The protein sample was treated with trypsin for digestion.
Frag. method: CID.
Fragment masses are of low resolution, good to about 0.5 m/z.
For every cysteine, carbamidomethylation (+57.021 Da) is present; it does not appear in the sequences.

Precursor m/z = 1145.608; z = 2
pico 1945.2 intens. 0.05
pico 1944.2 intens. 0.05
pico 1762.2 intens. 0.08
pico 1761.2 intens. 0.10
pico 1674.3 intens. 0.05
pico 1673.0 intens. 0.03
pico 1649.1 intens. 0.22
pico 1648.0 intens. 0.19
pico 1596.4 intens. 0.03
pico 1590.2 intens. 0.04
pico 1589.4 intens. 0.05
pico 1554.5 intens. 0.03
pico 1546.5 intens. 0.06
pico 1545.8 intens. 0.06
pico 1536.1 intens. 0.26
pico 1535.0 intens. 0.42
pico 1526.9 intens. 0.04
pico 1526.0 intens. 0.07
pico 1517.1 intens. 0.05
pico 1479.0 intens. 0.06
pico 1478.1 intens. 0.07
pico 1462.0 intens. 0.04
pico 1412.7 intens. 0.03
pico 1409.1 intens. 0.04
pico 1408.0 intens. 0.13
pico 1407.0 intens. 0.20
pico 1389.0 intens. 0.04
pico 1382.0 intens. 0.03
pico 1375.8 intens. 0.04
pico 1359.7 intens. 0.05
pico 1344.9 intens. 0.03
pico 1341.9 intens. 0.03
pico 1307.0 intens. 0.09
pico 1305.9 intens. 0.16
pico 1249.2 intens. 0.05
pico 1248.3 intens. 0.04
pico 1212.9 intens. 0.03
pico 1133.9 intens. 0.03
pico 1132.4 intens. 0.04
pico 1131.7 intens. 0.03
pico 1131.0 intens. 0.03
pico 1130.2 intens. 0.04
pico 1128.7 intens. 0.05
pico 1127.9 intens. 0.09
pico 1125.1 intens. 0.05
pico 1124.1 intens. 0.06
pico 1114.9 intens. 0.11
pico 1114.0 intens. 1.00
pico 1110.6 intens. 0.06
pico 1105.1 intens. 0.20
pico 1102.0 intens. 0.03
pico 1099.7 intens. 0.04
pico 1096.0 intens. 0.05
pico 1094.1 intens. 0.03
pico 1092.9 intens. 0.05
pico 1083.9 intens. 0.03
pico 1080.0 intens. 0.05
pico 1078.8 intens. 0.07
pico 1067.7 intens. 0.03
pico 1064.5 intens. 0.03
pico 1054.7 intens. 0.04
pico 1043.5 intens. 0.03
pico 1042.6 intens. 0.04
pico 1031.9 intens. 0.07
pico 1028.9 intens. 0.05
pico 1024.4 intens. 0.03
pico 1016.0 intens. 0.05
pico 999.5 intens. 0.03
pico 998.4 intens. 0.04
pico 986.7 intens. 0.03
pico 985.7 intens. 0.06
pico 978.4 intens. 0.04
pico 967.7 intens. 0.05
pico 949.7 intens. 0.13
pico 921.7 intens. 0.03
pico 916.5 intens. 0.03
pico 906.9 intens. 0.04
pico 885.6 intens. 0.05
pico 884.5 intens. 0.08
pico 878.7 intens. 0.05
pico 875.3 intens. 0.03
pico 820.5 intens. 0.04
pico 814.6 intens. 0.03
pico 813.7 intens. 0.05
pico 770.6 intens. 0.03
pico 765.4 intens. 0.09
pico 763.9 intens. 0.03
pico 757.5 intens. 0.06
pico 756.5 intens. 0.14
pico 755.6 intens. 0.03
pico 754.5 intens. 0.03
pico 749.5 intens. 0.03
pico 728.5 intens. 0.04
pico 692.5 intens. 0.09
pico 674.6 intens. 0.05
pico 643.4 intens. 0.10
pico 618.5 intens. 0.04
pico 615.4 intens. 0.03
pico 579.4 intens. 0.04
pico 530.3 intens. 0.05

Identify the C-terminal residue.
The residue is lysine (K).

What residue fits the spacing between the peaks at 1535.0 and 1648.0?
The observed gap, 113.0, agrees with the residue mass of leucine or isoleucine (L/I), 113.1.

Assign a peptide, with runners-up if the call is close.
SM[Oxidation]TGHLLGATGGIEAIFSALSIK - confident

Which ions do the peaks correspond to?
* 618.5 = y(6)
* 765.4 = y(7)
* 878.7 = y(8)
* 949.7 = y(9)
* 1078.8 = y(10)
* 1305.9 = y(13)
* 1407.0 = y(14)
* 1478.1 = y(15)
* 1535.0 = y(16)
* 1648.0 = y(17)
* 1761.2 = y(18)
* 530.3 = b(5)
* 643.4 = b(6)
* 756.5 = b(7)
* 884.5 = b(9)
* 985.7 = b(10)
* 1042.6 = b(11)
* 1099.7 = b(12)
* 1212.9 = b(13)
* 1341.9 = b(14)
* 1526.0 = b(16)
* 1673.0 = b(17)
* 1944.2 = b(20)
* 1389.0 = y(14)-H2O
* 1517.1 = y(16)-H2O
* 967.7 = b(10)-H2O
* 615.4 = a(6)
* 728.5 = a(7)
* 757.5 = b(7) 13C
* 885.6 = b(9) 13C
* 986.7 = b(10) 13C
* 1043.5 = b(11) 13C
* 1307.0 = y(13) 13C
* 1408.0 = y(14) 13C
* 1479.0 = y(15) 13C
* 1526.9 = b(16) 13C
* 1536.1 = y(16) 13C
* 1649.1 = y(17) 13C
* 1762.2 = y(18) 13C
* 1945.2 = b(20) 13C

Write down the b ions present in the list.
b5, b6, b7, b9, b10, b11, b12, b13, b14, b16, b17 and b20.

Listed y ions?
y6, y7, y8, y9, y10, y13, y14, y15, y16, y17 and y18.